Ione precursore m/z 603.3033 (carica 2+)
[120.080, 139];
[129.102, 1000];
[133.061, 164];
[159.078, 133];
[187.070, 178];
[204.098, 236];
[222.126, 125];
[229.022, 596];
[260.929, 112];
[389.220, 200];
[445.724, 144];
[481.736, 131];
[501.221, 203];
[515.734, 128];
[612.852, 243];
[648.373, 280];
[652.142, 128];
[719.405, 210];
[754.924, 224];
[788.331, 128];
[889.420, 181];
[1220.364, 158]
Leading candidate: KLM[Oxidation]PM[Oxidation]QQIAN 90%
PTMs: oxidation on M3 and oxidation on M5
Calculated mass: 1204.5944 Da
Protein's organism: Homo sapiens
Precursor neutral mass: 1204.592 Da
Explained peaks:
133.06  y1
204.10  y2
389.22  b3
889.42  b7
187.07  y2-17

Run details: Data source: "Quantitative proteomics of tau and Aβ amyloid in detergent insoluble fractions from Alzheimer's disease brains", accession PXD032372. Taxon: Homo sapiens. Experimental condition: material: frontal cortex; clinical group: Alzheimer's disease. Enzyme: Lys-N. Tandem mass spectra were obtained on Orbitrap Eclipse by means of HCD fragmentation.